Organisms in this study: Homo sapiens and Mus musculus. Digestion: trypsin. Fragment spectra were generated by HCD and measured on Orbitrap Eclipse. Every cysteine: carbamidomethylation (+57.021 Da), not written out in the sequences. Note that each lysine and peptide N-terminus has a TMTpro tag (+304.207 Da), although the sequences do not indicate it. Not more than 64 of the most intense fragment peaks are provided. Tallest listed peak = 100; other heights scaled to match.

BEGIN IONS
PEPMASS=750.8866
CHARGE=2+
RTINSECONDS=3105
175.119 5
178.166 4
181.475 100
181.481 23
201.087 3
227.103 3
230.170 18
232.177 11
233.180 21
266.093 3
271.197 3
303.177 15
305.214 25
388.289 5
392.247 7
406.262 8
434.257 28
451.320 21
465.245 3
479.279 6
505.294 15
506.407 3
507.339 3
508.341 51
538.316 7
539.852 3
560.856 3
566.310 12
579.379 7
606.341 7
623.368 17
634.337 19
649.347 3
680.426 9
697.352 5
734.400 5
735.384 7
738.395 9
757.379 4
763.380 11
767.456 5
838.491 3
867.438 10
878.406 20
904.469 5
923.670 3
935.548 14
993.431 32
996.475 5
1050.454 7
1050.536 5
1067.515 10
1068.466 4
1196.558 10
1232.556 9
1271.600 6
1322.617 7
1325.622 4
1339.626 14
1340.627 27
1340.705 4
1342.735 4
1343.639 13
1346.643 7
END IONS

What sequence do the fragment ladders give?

The precursor ion (m/z 750.8866, charge 2+) has a neutral mass of 1499.759 Da.

y-ion series, C-terminus onward, starting at 19.018 (water plus a proton):
y1 451.320: +432.302 = K(+304.21)
y2 508.341: +57.021 = G
y3 623.368: +115.027 = D
y4 738.395: +115.027 = D
y5 867.438: +129.043 = E
y6 996.475: +129.037 = E
y7 1067.515: +71.040 = A
Whole peptide (MH+) minus the last y ion: 433.25 = E with the terminal +304.21

The b series goes from the N-terminus, and its starting value is a proton (1.007):
b1 434.257: +433.250 = E with the terminal +304.21
b2 505.294: +71.037 = A
b3 634.337: +129.043 = E
b4 763.380: +129.043 = E
b5 878.406: +115.026 = D
b6 993.431: +115.025 = D
b7 1050.454: +57.023 = G
Mass difference, last b ion to MH+ minus H2O: 432.30 = K(+304.21)

Matched to EAEEDDGK, 1499.760 Da calc.

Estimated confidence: very high, 99%
Peaks accounted for:
y1: 451.320
y2: 508.341
y3: 623.368
y4: 738.395
y5: 867.438
y6: 996.475
y7: 1067.515
b1: 434.257
b2: 505.294
b3: 634.337
b4: 763.380
b5: 878.406
b6: 993.431
b7: 1050.454
a1: 406.262
a3: 606.341
a4: 735.384
intact tag: 305.214